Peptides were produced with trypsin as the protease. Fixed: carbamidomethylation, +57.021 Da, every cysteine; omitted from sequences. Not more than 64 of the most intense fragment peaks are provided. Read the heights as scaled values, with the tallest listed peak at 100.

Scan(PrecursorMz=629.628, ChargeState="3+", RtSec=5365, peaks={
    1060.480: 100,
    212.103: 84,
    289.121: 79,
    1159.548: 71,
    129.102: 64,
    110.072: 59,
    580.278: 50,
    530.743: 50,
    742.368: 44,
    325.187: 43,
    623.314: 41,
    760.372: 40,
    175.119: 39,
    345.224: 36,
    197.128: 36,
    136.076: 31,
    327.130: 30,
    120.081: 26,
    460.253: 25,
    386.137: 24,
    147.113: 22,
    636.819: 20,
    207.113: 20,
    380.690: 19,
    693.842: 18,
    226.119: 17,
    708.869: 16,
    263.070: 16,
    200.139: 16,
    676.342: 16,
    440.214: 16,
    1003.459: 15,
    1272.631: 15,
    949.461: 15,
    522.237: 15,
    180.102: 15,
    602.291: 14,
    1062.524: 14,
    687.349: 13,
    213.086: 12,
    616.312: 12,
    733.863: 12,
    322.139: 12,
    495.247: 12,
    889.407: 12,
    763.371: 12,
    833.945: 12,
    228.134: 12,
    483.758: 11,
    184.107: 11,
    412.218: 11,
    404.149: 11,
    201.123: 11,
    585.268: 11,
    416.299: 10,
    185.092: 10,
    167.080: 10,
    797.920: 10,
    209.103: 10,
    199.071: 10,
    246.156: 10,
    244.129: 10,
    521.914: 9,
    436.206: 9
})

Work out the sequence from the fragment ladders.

The precursor is at m/z 629.628, its charge is 3+, and its neutral mass is 1885.862 Da.

Here is the y series, read from the C-terminus and starting from water plus a proton (19.018):
y1 175.119: +156.101 = R
y2 246.156: +71.037 = A
y3 345.224: +99.068 = V
y4 460.253: +115.029 = D
y5 623.314: +163.061 = Y
y6 760.372: +137.058 = H
y7 889.407: +129.035 = E
y8 1003.459: +114.052 = N
y9 1060.480: +57.021 = G
y10 1159.548: +99.068 = V
y11 1272.631: +113.083 = L/I
Subtract the last y ion from the whole peptide (MH+): 614.24 = residues left unassigned

b-ion series, N-terminus onward, starting at 1.007 (a proton):
b2 289.121: +288.114 = a gap consistent with C(+57.02) + K
b3 404.149: +115.028 = D

b 404.149 plus y 1272.631 differs from the neutral mass plus two protons by 211.10 = a gap consistent with N + P

Putting the steps together: [288.114]D[211.10]LVGNEHYDVAR. This is not a full sequence. L stands for leucine or isoleucine, which have the same mass.

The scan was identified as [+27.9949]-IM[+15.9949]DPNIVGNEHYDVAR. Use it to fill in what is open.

288.114 = [+27.9949]-IM[+15.9949] (calculated 288.114)
211.10 = PN (calculated 211.096)
The peptide's calculated mass is 1885.863 Da.

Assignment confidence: 85%
Peak labels: 1060.480 y9; 212.103 internal PN; 289.121 b2; 1159.548 y10; 110.072 imm H; 580.278 y10(2+); 530.743 y9(2+); 742.368 y13(2+); 325.187 internal PNI; 623.314 y5; 760.372 y6; 175.119 y1; 345.224 y3; 136.076 imm Y; 327.130 internal DPN; 460.253 y4; 386.137 b3-H2O; 636.819 y11(2+); 380.690 y6(2+); 693.842 y12(2+); 263.070 internal M[+15.9949]D; 200.139 internal NI-CO; 440.214 internal DPNI; 1003.459 y8; 1272.631 y11; 213.086 internal DP; 495.247 y13(3+); 889.407 y7; 228.134 internal NI; 184.107 internal PN-CO; 404.149 b3; 185.092 internal DP-CO; 246.156 y2; 436.206 y7-H2O(2+)